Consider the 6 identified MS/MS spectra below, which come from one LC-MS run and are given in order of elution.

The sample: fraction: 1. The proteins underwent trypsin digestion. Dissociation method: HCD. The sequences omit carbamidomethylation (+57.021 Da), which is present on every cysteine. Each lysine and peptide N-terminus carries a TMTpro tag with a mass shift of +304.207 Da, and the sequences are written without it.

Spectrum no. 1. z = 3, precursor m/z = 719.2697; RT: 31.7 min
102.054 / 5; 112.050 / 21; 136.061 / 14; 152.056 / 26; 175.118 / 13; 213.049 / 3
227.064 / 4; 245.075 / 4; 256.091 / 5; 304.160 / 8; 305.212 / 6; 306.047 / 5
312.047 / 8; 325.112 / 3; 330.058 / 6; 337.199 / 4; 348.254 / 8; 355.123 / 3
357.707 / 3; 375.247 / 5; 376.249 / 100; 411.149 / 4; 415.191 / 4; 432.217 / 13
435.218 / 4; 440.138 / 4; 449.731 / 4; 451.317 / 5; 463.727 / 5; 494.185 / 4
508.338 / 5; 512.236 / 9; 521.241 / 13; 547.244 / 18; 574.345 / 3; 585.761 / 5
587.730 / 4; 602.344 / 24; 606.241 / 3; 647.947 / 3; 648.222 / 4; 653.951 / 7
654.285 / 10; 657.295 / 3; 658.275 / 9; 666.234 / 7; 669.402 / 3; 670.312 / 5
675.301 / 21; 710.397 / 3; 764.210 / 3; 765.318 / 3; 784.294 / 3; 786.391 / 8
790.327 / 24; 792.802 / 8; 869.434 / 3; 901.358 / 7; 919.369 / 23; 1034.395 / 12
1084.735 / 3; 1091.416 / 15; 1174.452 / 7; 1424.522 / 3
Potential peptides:
#1 APES[Phospho]DT[Phospho]GDEDQDQER | near certain, 98%
PTMs: phosphorylation on S4 and phosphorylation on T6 | Bond coverage: 11 of 14 | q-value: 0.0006
Interpreted peaks:
imm E 102.054
y1 175.118
int. DE-H2O 227.064
int. DE 245.075
y2 304.160
tag ion 305.212
a1 348.254
b1 376.249
y3-NH3 415.191
y3 432.217
y4 547.244
a3 574.345
y10-H3PO4(2+) 587.730
b3 602.344
y5-H2O 657.295
y5-NH3 658.275
y5 675.301
b5-H3PO4 786.391
y6 790.327
y7-H2O 901.358
y7 919.369
y8 1034.395
y9 1091.416
y10-H3PO4 1174.452

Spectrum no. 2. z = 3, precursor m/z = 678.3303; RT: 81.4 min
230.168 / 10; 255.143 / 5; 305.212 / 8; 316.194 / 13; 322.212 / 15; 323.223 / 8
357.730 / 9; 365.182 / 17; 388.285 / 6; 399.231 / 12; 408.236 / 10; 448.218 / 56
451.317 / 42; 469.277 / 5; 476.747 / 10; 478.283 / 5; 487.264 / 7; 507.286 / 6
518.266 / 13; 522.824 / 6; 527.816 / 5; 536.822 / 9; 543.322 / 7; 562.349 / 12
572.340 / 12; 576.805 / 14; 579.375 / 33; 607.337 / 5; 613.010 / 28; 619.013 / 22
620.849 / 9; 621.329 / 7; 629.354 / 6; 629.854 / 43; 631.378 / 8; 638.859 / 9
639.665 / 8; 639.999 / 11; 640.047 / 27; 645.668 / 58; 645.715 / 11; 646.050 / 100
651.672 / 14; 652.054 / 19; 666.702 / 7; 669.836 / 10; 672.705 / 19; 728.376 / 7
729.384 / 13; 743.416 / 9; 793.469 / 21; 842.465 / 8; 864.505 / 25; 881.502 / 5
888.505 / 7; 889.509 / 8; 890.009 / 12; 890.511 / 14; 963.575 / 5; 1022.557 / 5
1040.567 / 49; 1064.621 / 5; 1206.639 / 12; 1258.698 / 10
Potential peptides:
#1 TRS[Phospho]PS[Phospho]PTLGESLAPR | very likely, 85%
PTMs: phosphorylation on S3 and phosphorylation on S5 | Bond coverage: 5 of 14
Interpreted peaks:
y2-NH3 255.143
tag ion 305.212
b3-H3PO4(2+) 316.194
b3(2+) 365.182
b5-H3PO4(2+) 448.218
y5 543.322
b3-H3PO4 631.378
precursor-H3PO4(3+) 645.668
y7 729.384
y8 842.465
y10-H2O 1022.557
y10 1040.567
y12-H3PO4 1206.639

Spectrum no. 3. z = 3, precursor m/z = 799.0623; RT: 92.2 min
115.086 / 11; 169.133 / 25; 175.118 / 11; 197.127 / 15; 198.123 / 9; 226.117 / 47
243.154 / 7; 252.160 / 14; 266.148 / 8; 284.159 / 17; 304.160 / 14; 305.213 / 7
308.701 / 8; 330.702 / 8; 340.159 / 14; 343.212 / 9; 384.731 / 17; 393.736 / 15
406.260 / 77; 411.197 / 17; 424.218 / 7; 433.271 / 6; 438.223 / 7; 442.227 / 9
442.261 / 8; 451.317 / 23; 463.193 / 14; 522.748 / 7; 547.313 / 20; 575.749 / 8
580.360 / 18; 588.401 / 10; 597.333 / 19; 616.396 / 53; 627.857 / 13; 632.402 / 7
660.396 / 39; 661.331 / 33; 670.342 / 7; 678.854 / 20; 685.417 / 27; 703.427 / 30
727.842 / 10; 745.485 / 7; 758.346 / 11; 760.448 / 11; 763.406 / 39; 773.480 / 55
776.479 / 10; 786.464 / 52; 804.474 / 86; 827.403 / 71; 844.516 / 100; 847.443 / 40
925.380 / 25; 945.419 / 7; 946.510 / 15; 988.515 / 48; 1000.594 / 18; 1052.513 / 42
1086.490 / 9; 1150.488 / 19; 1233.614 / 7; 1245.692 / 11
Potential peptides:
#1 TPISTPVSGTPQPS[Phospho]PM[Oxidation]IER | near certain, 98%
PTMs: phosphorylation on S14 and oxidation on M16 | Bond coverage: 10 of 18 | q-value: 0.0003
Interpreted peaks:
int. PV-CO 169.133
y1 175.118
int. PV 197.127
int. PQ-CO 198.123
int. PQ 226.117
int. PVS-H2O 266.148
int. PVS 284.159
y2 304.160
tag ion 305.213
b1 406.260
int. TPQP 424.218
int. PVSGT 442.227
y7(2+) 463.193
y9(2+) 575.749
a3 588.401
y5-CH4SO 597.333
b3 616.396
y5 661.331
b4-H2O 685.417
b4 703.427
a5 776.479
b5-H2O 786.464
b5 804.474
y7-H3PO4 827.403
y7 925.380
b7 1000.594
y9-H3PO4 1052.513
y9-CH4SO 1086.490
y9 1150.488
b10 1245.692

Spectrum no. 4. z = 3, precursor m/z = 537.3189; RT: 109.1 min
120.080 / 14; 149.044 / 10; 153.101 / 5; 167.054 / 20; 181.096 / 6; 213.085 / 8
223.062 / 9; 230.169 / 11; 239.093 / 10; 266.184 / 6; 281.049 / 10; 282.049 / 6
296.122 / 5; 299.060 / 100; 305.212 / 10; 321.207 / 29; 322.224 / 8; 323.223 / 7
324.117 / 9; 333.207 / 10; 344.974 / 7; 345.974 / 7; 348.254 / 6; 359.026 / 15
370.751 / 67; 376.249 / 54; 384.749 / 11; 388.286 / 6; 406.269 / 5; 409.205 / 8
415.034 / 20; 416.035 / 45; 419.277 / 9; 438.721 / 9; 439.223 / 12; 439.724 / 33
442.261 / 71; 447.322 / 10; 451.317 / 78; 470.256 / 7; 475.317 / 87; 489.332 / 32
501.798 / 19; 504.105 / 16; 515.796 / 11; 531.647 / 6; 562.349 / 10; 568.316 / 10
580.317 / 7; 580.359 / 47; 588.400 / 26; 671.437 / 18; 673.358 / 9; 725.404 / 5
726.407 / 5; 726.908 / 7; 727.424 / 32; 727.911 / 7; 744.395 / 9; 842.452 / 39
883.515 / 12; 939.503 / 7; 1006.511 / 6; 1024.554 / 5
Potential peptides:
#1 AVIT[Dehydrated]PDFEK | very likely, 90%
PTMs: dehydration on T4 | Bond coverage: 8 of 8 | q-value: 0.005
Interpreted peaks:
imm F 120.080
int. T[Dehydrated]PD 296.122
tag ion 305.212
a1 348.254
b1 376.249
int. IT[Dehydrated]PD 409.205
a2 447.322
y1 451.317
y5(2+) 470.256
b2 475.317
y2-H2O 562.349
y7(2+) 568.316
y2 580.359
b3 588.400
b4 671.437
y3 727.424
y4 842.452
b6 883.515
y5 939.503

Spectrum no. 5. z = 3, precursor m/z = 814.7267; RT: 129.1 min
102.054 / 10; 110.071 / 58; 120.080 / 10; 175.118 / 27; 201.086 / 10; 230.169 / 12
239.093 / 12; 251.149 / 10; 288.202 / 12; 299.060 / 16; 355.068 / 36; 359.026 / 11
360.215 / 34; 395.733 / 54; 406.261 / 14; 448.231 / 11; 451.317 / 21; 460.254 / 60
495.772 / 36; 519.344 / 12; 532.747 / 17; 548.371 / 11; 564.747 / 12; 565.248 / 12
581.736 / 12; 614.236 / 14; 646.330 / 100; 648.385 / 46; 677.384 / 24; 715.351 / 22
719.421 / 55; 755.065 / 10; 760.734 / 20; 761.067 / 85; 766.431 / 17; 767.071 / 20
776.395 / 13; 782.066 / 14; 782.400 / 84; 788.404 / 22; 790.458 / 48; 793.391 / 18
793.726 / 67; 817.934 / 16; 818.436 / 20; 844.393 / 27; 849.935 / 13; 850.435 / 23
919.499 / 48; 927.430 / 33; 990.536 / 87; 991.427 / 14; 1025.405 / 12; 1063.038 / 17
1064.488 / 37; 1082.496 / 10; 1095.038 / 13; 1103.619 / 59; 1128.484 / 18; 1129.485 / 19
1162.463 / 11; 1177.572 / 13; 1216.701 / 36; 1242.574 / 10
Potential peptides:
#1 TIEAAEALLHM[Oxidation]ES[Phospho]PTCLR | near certain, 99%
PTMs: oxidation on M11 and phosphorylation on S13 | Bond coverage: 14 of 17 | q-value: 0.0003
Interpreted peaks:
imm E 102.054
imm H 110.071
y1 175.118
int. EA 201.086
int. LH 251.149
y2 288.202
b1 406.261
y3 448.231
b2 519.344
y9-H3PO4(2+) 564.747
y9-H3PO4(2+) isotope 565.248
y5 646.330
b3 648.385
b10(2+) 677.384
y6-H3PO4 715.351
b4 719.421
precursor-H3PO4(3+) 782.066
b5 790.458
precursor-CH4SO(3+) 793.391
y7-H3PO4 844.393
b13-H3PO4(2+) 849.935
b13-H3PO4(2+) isotope 850.435
b6 919.499
b7 990.536
y8-H3PO4 991.427
y8-CH4SO 1025.405
b8 1103.619
y9-H3PO4 1128.484
y9-H3PO4 isotope 1129.485
y9-CH4SO 1162.463
b9 1216.701

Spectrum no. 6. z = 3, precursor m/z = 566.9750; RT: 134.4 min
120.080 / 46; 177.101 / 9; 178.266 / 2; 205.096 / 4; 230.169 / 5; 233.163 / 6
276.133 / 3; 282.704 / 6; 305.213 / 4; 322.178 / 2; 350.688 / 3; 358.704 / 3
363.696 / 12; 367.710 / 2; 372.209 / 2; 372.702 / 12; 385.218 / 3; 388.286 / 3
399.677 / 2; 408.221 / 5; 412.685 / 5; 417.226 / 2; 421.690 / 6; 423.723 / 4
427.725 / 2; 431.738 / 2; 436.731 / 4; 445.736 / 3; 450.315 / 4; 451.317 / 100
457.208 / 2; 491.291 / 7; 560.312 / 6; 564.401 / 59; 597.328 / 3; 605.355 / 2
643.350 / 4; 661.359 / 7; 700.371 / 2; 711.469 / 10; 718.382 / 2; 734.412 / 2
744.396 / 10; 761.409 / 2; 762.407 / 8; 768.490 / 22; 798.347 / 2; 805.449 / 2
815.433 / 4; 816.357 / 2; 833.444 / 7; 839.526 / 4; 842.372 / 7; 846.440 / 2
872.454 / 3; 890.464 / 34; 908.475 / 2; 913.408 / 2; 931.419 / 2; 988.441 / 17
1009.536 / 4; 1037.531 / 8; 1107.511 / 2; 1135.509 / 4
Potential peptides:
#1 WS[Phospho]TTAGFLK | very likely, 90%
#2 WST[Phospho]TAGFLK | long shot, 5%
Too few site-determining ions to place the modification firmly.
PTMs: phosphorylation on S2 | Bond coverage: 6 of 8 | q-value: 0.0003
Interpreted peaks, taking the likeliest candidate:
imm F 120.080
int. GF-CO 177.101
int. GF 205.096
int. AGF 276.133
y2(2+) 282.704
tag ion 305.213
y1 451.317
b1 491.291
b2-H3PO4 560.312
y2 564.401
b3-H3PO4 661.359
y3 711.469
b4-H3PO4 762.407
y4 768.490
b5-H3PO4 833.444
y5 839.526
b4-H2O 842.372
b6-H3PO4 890.464
b5-H2O 913.408
b5 931.419
b6 988.441
b7-H3PO4 1037.531
a7 1107.511
b7 1135.509